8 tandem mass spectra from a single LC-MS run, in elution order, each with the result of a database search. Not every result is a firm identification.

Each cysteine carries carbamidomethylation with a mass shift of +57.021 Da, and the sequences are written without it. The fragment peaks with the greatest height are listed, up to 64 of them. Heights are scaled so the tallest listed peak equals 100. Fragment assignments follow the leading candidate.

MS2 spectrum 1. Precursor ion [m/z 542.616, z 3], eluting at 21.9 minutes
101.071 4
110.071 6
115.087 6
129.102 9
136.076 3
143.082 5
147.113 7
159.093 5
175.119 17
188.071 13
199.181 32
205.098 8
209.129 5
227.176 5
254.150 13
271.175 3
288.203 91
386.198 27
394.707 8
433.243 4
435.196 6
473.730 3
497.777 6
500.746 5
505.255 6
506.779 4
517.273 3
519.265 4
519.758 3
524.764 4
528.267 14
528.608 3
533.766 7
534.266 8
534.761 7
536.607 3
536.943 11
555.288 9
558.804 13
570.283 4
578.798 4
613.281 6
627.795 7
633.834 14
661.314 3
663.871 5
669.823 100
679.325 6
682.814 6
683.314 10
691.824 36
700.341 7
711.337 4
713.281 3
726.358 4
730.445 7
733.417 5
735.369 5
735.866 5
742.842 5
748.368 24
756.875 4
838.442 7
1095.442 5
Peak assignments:
- immonium Q, 101.07
- y1, 175.12
- a2, 199.18
- b2, 227.18
- y2-NH3, 271.18
- y2, 288.20
- y3-NH3, 386.20
- y6 2+, 394.71
- b8 2+, 497.78
- y8 2+, 500.75
- y4, 517.27
- parent-H2O 3+, 536.61
- parent-NH3 3+, 536.94
- b9 2+, 555.29
- y9-NH3 2+, 570.28
- y9 2+, 578.80
- y10-NH3 2+, 627.80
- b11-NH3 2+, 661.31
- b11 2+, 669.82
- y11-NH3 2+, 691.82
- y11 2+, 700.34
- internal PDRDND, 713.28
- b12 2+, 726.36
- y12-NH3 2+, 748.37
- y12 2+, 756.88
- b7, 838.44
Rank 1: LIQDRPDRDNDLR (prob. 0.99)

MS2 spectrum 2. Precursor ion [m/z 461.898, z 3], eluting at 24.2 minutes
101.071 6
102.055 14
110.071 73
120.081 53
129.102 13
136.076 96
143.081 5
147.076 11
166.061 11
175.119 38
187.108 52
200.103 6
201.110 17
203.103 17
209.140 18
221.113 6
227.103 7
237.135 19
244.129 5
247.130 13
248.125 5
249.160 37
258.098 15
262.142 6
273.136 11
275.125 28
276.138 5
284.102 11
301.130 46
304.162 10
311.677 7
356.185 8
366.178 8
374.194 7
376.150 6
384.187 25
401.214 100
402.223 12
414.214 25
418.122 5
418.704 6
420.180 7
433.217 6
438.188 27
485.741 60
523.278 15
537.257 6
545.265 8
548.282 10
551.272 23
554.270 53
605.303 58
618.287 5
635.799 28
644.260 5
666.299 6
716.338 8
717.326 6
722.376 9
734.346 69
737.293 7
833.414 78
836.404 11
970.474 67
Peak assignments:
- immonium E, 102.06
- immonium H, 110.07
- immonium F, 120.08
- immonium Y, 136.08
- y1, 175.12
- y3 2+, 201.11
- internal HV-CO, 209.14
- internal PE, 227.10
- internal HV, 237.14
- internal HH-CO, 247.13
- a2, 249.16
- internal YH-CO, 273.14
- internal HH, 275.13
- b4 2+, 276.14
- internal YH, 301.13
- y2, 304.16
- internal HVE, 366.18
- internal HHV, 374.19
- y3-NH3, 384.19
- y3, 401.21
- b3, 414.21
- b7 2+, 418.70
- internal YHH, 438.19
- y8 2+, 485.74
- a4, 523.28
- internal YHHV, 537.26
- y9-H2O 2+, 545.27
- y4, 548.28
- b4, 551.27
- y9 2+, 554.27
- y5, 605.30
- y10 2+, 635.80
- y6-H2O, 716.34
- y6-NH3, 717.33
- y6, 734.35
- y7, 833.41
- b7, 836.40
- y8, 970.47
Rank 1: LYHHVEGFPER (prob. 0.99)

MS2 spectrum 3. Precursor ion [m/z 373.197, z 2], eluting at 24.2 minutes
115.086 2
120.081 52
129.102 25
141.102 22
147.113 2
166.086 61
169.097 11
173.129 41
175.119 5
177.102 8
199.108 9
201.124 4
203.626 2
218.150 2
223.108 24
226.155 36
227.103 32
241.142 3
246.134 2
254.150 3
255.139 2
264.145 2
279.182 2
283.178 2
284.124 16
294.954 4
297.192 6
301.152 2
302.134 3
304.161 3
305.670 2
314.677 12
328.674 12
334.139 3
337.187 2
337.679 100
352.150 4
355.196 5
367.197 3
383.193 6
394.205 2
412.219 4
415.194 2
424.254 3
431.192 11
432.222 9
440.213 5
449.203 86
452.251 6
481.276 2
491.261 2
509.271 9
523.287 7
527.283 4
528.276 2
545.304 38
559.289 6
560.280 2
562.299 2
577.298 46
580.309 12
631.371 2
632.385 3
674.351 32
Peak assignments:
- immonium F, 120.08
- a2, 141.10
- y1, 166.09
- b2, 169.10
- internal PE-CO, 199.11
- y2, 223.11
- internal PK, 226.16
- internal PE, 227.10
- b3-H2O, 279.18
- internal PEG, 284.12
- b3, 297.19
- y6-H2O 2+, 328.67
- y3-H2O, 334.14
- internal KPE-H2O, 337.19
- y6 2+, 337.68
- y3, 352.15
- internal KPE, 355.20
- internal KPEG, 412.22
- y4-H2O, 431.19
- y4, 449.20
- internal PKPE, 452.25
- internal PKPEG, 509.27
- b5, 523.29
- y5-H2O, 559.29
- b6-H2O, 562.30
- y5, 577.30
- b6, 580.31
- y6, 674.35
Rank 1: APKPEGF (prob. 0.99)

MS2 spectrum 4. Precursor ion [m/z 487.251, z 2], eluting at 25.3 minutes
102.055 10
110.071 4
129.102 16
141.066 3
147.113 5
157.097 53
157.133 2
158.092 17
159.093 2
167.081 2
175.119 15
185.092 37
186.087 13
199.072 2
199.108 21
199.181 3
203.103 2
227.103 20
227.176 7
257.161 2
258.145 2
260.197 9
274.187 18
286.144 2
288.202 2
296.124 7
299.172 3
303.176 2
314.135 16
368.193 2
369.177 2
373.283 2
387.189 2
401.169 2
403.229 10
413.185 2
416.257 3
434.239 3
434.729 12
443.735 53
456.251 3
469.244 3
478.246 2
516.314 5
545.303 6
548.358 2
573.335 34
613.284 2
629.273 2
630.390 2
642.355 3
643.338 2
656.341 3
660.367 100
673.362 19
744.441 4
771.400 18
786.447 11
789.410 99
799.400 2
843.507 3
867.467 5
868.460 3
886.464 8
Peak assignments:
- immonium E, 102.06
- a2, 157.10
- y1-NH3, 158.09
- b2-H2O, 167.08
- y1, 175.12
- b2, 185.09
- internal PE-CO, 199.11
- internal PE, 227.10
- y2-NH3, 257.16
- internal SGL, 258.15
- y2, 274.19
- b3-H2O, 296.12
- b3, 314.14
- internal ESGL, 387.19
- b4, 401.17
- y3, 403.23
- y8-H2O 2+, 434.73
- y8 2+, 443.74
- parent-H2O 2+, 478.25
- y4, 516.31
- y5, 573.34
- internal PESGLE, 613.28
- y6-H2O, 642.36
- y6-NH3, 643.34
- y6, 660.37
- y7-H2O, 771.40
- y7, 789.41
- y8-H2O, 868.46
- y8, 886.46
Rank 1: SPESGLEVR (prob. 0.99)

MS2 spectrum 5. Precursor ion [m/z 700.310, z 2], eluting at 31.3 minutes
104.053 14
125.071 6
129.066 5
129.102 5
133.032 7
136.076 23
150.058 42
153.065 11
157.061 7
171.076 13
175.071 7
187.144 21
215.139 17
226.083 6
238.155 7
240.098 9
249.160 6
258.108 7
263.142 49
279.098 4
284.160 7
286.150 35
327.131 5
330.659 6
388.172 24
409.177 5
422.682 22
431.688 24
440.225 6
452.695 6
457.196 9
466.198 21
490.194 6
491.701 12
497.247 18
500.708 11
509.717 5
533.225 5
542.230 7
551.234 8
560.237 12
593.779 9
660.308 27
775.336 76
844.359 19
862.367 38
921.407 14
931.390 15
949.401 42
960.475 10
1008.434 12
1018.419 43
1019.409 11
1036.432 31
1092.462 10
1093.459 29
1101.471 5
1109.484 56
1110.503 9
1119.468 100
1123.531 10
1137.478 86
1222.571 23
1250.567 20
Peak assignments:
- immonium M, 104.05
- immonium Y, 136.08
- y1, 150.06
- internal SS-H2O, 157.06
- internal SS, 175.07
- internal TL-CO, 187.14
- internal TL, 215.14
- y2, 263.14
- internal YD, 279.10
- b2, 286.15
- b6 2+, 330.66
- b7 2+, 388.17
- b8-H2O 2+, 422.68
- b8 2+, 431.69
- b4, 440.23
- b9-H2O 2+, 466.20
- internal PGGYD, 490.19
- b5, 497.25
- b10-H2O 2+, 509.72
- b11-H2O 2+, 560.24
- b6, 660.31
- b7, 775.34
- b8-H2O, 844.36
- b8, 862.37
- a9, 921.41
- b9-H2O, 931.39
- b9, 949.40
- a10, 1008.43
- b10-H2O, 1018.42
- b10-NH3, 1019.41
- b10, 1036.43
- a11, 1109.48
- b11-H2O, 1119.47
- b11, 1137.48
- a12, 1222.57
- b12, 1250.57
Rank 1: REPGGYDSSSTLM (prob. 0.99)

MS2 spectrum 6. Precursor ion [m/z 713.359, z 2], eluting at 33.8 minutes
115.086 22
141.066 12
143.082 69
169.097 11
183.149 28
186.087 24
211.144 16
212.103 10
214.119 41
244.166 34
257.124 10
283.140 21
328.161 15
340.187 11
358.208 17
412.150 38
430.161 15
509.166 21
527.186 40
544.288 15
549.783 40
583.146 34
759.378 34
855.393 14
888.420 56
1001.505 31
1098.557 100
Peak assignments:
- a2, 115.09
- b2, 143.08
- internal PI-CO, 183.15
- internal AN, 186.09
- internal PI, 211.14
- internal NP, 212.10
- b3, 214.12
- y2, 244.17
- internal AAN, 257.12
- internal ANP, 283.14
- b4, 328.16
- internal PIE, 340.19
- y3, 358.21
- y4, 544.29
- y9 2+, 549.78
- y6, 759.38
- y7, 888.42
- y8, 1001.51
- y9, 1098.56
Rank 1: AAANPIESQWNPK (prob. 0.99)

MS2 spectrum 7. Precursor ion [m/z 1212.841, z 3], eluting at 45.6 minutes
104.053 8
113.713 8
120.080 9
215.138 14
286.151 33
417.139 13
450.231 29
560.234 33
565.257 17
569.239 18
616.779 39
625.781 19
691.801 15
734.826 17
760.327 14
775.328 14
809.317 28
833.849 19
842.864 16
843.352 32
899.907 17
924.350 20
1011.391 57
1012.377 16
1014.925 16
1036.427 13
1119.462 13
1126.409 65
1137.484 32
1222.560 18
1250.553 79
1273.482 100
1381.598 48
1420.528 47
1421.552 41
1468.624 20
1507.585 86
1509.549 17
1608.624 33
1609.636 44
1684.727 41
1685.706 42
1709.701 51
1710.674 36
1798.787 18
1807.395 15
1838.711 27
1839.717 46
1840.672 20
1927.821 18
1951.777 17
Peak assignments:
- immonium M, 104.05
- immonium F, 120.08
- internal TL, 215.14
- b2, 286.15
- y4, 450.23
- b11-H2O 2+, 560.23
- y5, 565.26
- b11 2+, 569.24
- b12-H2O 2+, 616.78
- b12 2+, 625.78
- b14 2+, 734.83
- b7, 775.33
- y7, 809.32
- b16-H2O 2+, 833.85
- b16 2+, 842.86
- y8, 924.35
- y9, 1011.39
- b10, 1036.43
- b11-H2O, 1119.46
- y10, 1126.41
- b11, 1137.48
- a12, 1222.56
- b12, 1250.55
- y11, 1273.48
- b13, 1381.60
- y12, 1420.53
- b14, 1468.62
- y13, 1507.59
- y14, 1608.62
- y14 M+1, 1609.64
- b16, 1684.73
- y15, 1709.70
- y16, 1838.71
- y16 M+1, 1839.72
- y17, 1951.78
Rank 1: REPGGYDSSSTLMSSELETTSFFDSDEDDSTSR picked at isotope +1 (prob. 0.99)

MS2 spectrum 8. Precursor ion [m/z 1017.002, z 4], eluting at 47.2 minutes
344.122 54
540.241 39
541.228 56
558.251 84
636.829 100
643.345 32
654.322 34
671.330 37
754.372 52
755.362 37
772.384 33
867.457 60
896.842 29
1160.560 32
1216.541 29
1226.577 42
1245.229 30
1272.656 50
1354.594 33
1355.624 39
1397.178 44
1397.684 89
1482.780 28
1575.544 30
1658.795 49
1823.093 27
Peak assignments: no ion series assigned
Rank 1: unknown

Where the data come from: Species sampled: Homo sapiens. Recorded for this sample: strain: HEK293; material: immunoprecipitated FLAG-DVL3 gel band from cells; genotype: FLAG-DVL3 overexpression; extract: in-gel trypsin/chymotrypsin digest, unenriched; method: nanoLC-MS/MS DDA HCD, 65 min gradient. Digest: trypsin. Fragmentation technique: HCD.